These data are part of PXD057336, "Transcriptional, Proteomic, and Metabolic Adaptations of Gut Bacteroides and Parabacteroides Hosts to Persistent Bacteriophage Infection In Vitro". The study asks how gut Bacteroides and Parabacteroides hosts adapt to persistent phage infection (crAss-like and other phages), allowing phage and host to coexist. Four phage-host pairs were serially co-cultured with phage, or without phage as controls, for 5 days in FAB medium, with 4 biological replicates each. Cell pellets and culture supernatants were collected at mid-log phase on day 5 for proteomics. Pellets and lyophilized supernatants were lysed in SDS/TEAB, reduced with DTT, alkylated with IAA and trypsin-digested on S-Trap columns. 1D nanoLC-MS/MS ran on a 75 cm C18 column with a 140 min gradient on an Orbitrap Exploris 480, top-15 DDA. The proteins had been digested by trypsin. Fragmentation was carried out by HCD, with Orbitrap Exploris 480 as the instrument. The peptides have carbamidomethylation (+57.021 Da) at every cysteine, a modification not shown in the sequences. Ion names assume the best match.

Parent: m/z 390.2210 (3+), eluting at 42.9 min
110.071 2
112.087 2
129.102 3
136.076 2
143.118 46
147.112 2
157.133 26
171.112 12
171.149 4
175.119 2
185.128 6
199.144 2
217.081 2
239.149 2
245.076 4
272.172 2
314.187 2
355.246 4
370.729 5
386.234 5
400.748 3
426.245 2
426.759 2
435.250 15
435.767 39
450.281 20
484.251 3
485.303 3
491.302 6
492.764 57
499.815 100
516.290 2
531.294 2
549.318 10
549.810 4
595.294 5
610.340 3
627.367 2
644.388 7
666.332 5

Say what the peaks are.
Imm-R-NH3 at 112.087, a2 at 157.133, y1 at 175.119, b2 at 185.128, y2 at 272.172, y5++ at 314.187, y6++ at 370.729, y7-H2O++ at 426.245, y7++ at 435.250, y8-NH3++ at 484.251, y8++ at 492.764, y5-NH3 at 610.340, y5 at 627.367

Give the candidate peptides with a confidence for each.
ALDELAQRPR (99%)

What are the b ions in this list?
b2.